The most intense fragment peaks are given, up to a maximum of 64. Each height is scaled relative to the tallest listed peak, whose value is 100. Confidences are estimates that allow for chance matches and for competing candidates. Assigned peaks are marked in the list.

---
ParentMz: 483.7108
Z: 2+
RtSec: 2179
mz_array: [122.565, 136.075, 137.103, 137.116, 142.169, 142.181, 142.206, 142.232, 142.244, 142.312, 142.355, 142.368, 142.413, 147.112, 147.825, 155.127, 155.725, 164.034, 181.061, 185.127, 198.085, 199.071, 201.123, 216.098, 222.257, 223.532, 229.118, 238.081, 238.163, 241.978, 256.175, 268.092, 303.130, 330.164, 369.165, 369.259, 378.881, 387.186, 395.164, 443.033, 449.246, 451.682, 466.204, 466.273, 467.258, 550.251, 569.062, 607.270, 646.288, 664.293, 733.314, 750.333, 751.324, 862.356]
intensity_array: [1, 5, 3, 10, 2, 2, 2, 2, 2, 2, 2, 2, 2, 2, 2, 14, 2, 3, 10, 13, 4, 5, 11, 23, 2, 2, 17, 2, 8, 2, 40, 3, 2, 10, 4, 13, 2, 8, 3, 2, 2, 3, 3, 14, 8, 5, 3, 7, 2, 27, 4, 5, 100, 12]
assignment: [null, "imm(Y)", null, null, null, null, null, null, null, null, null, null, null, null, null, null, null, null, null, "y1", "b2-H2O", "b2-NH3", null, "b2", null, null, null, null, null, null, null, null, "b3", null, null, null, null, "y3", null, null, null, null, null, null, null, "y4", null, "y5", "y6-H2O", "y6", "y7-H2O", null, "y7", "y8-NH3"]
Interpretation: SQSGGYSDR(+10.01)
How sure: 99%
Elemental formula: C31[13C]6H57N9[15N]4O17 | Calculated monoisotopic mass: 965.4078 Da | Intensity explained: 49% | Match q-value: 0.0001 | Protein match: Cold-inducible RNA-binding protein (CIRBP, Q14011) | Protein positions: 146-154 | Taxon: Homo sapiens

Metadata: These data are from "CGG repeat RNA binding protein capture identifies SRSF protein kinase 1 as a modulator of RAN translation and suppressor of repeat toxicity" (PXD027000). The sample was obtained from Homo sapiens. Sample details: strain: HEK293T; material: cells; extract: FLAG pull-down of PP7-tagged RNA. The sample was digested using trypsin. Acquisition details: instrument Orbitrap Fusion, fragmentation HCD.